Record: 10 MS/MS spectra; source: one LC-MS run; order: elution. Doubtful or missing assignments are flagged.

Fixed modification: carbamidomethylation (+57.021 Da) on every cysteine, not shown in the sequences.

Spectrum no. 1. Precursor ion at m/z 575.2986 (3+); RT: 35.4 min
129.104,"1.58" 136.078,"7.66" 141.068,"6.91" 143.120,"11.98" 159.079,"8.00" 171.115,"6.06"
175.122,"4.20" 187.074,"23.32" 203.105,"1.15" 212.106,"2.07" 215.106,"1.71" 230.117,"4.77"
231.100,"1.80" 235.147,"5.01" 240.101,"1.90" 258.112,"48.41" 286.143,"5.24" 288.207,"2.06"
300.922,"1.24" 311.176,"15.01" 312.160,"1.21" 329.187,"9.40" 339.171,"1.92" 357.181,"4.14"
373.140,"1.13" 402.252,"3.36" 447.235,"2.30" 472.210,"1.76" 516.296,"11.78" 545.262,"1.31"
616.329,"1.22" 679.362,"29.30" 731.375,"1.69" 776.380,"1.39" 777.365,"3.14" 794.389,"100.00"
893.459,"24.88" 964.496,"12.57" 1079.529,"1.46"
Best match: YVTELSNQYSTYKK (0.60); or none of these (0.40)
Fragment assignments: {"Y immonium": 136.078, "a2": 235.147, "y10²⁺": 616.329, "y12²⁺": 731.375}

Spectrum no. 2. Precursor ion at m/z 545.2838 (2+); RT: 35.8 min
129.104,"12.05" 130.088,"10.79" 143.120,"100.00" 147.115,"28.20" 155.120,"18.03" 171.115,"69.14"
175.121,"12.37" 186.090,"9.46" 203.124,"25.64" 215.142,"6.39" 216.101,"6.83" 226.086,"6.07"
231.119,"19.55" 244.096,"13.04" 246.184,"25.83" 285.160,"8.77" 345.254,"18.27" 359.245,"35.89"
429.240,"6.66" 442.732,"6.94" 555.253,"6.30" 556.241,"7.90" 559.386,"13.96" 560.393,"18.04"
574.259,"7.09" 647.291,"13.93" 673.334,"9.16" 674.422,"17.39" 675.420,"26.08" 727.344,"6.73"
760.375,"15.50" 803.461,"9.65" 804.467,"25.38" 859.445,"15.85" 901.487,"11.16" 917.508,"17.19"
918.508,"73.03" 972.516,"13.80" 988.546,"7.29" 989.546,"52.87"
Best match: VMVICENPK (0.99)
Fragment assignments: {"y1-H2O": 129.104, "y1-NH3": 130.088, "y1": 147.115, "a2": 203.124, "b2": 231.119, "y5": 647.291, "y6": 760.375, "y7": 859.445}
Likely co-fragmented peptide: VANEDTLVVK (2+), giving b2 171.115, y2 246.184, b3 285.160, y3 345.254, y5 559.386, y6 674.422, y7 803.461, y8 917.508, y9 988.546

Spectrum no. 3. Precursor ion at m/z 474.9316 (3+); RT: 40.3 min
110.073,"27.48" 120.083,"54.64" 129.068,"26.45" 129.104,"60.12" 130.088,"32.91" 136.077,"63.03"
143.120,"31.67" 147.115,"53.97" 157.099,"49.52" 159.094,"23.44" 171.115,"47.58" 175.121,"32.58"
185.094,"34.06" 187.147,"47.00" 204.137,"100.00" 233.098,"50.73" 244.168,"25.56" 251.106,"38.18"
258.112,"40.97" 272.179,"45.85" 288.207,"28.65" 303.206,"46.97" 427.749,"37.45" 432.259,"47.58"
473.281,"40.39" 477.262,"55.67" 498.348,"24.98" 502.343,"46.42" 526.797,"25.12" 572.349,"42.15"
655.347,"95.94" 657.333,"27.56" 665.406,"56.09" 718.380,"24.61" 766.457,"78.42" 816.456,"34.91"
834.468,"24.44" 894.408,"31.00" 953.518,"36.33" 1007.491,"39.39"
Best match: IGAEVHDGDLLVGK (0.99)
Fragment assignments: {"H immonium": 110.073, "y1-H2O": 129.104, "y1-NH3": 130.088, "a2": 143.120, "y1": 147.115, "b2": 171.115, "y2": 204.137, "internal GAE": 258.112, "y3": 303.206, "y9²⁺": 477.262, "y10²⁺": 526.797, "y13²⁺": 655.347, "y8": 816.456, "b9": 894.408, "y9": 953.518, "b10": 1007.491}

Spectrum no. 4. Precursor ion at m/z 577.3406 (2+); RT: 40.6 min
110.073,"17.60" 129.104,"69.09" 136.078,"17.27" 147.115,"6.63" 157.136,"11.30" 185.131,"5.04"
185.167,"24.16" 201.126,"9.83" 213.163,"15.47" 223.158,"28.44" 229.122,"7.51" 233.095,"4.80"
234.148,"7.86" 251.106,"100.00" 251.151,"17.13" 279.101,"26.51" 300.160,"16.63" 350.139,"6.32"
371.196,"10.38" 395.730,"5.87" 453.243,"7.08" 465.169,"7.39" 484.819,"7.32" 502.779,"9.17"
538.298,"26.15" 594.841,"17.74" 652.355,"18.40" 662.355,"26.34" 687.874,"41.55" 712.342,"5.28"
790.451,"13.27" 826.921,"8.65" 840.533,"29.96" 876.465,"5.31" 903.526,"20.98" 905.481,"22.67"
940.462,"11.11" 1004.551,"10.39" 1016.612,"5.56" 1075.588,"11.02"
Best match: HIGEIGISISK (0.90)
Fragment assignments: {"H immonium": 110.073, "y1-H2O": 129.104, "y1": 147.115, "a2": 223.158, "y2": 234.148, "b2": 251.151, "y9": 903.526, "y10": 1016.612}

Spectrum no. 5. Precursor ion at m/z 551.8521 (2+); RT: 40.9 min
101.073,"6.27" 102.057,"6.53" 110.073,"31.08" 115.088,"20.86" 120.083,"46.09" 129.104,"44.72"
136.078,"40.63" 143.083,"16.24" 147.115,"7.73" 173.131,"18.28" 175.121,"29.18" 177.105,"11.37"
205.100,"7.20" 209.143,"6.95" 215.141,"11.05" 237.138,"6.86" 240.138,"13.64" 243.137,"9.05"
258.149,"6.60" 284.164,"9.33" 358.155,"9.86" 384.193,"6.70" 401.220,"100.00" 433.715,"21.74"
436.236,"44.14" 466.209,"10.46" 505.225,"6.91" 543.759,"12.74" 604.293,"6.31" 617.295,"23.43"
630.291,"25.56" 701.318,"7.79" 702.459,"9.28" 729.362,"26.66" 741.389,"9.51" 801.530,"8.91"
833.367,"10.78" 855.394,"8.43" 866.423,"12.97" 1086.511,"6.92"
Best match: STLVNSILKK (0.90)
Fragment assignments: {"y1": 147.115, "b3-H2O": 284.164, "y6": 702.459, "y7": 801.530}

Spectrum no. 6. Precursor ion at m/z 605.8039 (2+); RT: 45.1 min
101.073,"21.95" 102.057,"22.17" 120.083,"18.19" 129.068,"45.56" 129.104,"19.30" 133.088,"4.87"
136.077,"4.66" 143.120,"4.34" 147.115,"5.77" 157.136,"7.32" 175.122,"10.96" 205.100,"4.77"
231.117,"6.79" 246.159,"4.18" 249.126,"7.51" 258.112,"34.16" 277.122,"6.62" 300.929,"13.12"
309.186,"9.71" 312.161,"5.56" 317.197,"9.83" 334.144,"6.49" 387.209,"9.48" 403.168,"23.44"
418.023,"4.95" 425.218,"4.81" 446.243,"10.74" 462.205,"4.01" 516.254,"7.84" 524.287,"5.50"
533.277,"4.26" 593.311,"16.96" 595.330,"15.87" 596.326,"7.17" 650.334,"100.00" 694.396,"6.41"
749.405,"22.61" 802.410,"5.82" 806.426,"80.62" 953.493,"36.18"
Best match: GAEFGVGFEAAR (0.99)
Fragment assignments: {"a2": 101.073, "E immonium": 102.057, "F immonium": 120.083, "b2": 129.068, "y1": 175.122, "internal FG": 205.100, "y2": 246.159, "internal EF-CO": 249.126, "b3": 258.112, "internal EF": 277.122, "y3": 317.197, "internal EFG": 334.144, "y4": 446.243, "b5": 462.205, "y5": 593.311, "y6": 650.334, "y7": 749.405, "y8": 806.426, "y9": 953.493}

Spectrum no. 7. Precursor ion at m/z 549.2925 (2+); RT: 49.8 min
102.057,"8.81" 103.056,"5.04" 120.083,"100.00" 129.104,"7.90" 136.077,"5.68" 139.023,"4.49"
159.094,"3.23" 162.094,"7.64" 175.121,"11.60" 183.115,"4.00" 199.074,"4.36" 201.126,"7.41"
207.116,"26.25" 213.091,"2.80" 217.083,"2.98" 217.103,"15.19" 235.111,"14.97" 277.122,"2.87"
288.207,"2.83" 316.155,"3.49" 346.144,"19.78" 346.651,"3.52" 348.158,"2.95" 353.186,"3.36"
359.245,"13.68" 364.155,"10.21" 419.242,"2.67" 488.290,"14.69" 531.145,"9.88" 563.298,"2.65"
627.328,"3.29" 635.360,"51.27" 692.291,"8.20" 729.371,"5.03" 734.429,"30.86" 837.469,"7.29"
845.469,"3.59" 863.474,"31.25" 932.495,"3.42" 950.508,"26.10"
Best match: FSEVFEAIR (0.99)
Fragment assignments: {"E immonium": 102.057, "F immonium": 120.083, "y1": 175.121, "internal SE-H2O": 199.074, "a2": 207.116, "internal SE": 217.083, "b2-H2O": 217.103, "b2": 235.111, "internal FE": 277.122, "y2": 288.207, "internal SEV": 316.155, "b3-H2O": 346.144, "internal FEA": 348.158, "y3": 359.245, "b3": 364.155, "y4": 488.290, "y5": 635.360, "y6": 734.429, "y7-H2O": 845.469, "y7": 863.474, "y8-H2O": 932.495, "y8": 950.508}

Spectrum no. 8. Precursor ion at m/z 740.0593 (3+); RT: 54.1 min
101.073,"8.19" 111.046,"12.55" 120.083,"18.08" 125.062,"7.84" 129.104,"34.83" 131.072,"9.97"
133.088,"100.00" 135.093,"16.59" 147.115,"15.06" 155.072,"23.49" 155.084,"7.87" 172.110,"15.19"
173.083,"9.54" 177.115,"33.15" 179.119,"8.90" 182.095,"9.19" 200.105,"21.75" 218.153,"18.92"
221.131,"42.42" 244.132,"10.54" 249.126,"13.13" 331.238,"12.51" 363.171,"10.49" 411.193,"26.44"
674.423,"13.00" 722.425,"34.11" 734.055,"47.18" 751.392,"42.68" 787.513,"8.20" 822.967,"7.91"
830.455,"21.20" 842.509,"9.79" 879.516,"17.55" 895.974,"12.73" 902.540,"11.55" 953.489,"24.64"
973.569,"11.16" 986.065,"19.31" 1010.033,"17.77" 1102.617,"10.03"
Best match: QAIDMSQVDKEADLTEIIAK (0.90)
Fragment assignments: {"a1": 101.073, "y1-H2O": 129.104, "y1": 147.115, "a2": 172.110, "b2-H2O": 182.095, "b2": 200.105, "y2": 218.153, "y3": 331.238, "b4-NH3": 411.193, "y6": 674.423, "p-H2O³⁺": 734.055, "y15²⁺": 830.455, "y16²⁺": 895.974, "y17²⁺": 953.489, "y9": 973.569, "y18²⁺": 1010.033, "y10": 1102.617}

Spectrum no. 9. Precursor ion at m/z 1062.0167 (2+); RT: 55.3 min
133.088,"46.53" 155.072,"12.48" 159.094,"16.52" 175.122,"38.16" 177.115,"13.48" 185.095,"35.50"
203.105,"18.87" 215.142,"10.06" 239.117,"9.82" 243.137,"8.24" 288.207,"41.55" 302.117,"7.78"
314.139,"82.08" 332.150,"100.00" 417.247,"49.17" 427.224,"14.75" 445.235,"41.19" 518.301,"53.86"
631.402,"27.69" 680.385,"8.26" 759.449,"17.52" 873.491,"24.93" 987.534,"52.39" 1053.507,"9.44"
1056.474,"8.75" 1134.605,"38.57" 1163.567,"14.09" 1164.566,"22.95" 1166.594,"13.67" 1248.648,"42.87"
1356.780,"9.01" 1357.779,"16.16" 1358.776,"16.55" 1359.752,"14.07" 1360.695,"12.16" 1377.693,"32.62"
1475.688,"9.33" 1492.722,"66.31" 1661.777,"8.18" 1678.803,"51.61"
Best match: TTEIWDENFNNQLTEIR (0.99)
Fragment assignments: {"W immonium": 159.094, "y1": 175.122, "b2-H2O": 185.095, "b2": 203.105, "internal LT": 215.142, "internal EI": 243.137, "y2": 288.207, "internal WD": 302.117, "b3-H2O": 314.139, "b3": 332.150, "y3": 417.247, "b4-H2O": 427.224, "b4": 445.235, "y4": 518.301, "y6": 759.449, "y7": 873.491, "y8": 987.534, "p-NH3²⁺": 1053.507, "y9": 1134.605, "y10": 1248.648, "y11": 1377.693, "y12-NH3": 1475.688, "y12": 1492.722, "y13-NH3": 1661.777, "y13": 1678.803}

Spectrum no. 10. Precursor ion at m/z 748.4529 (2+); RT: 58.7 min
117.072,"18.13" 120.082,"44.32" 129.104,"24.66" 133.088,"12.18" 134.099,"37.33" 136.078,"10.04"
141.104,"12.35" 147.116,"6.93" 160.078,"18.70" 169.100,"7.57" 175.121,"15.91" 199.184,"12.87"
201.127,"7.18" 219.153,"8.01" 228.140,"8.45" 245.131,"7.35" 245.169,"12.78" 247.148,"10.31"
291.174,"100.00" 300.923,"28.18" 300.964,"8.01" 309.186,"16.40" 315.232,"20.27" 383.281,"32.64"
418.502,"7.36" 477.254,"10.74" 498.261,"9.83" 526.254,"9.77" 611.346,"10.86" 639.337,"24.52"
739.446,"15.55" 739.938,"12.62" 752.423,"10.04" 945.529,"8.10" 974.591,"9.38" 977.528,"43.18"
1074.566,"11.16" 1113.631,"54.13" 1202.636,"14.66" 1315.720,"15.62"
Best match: LLRPAYFILFSR (0.90)
Fragment assignments: {"F immonium": 120.082, "Y immonium": 136.078, "y1": 175.121, "a2": 199.184, "b3": 383.281, "p-H2O²⁺": 739.446, "p-NH3²⁺": 739.938, "y7": 945.529, "b8": 974.591}

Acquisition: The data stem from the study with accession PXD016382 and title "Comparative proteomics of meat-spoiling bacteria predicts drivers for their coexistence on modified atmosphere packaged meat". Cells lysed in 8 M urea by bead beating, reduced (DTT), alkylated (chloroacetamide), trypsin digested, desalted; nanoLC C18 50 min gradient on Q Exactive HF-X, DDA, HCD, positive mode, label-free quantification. Sample details: material: bacterial cells; medium: meat simulation medium; time: exponential growth phase. Digestion protease: trypsin. Which instrument and fragmentation? Q Exactive HF-X and HCD.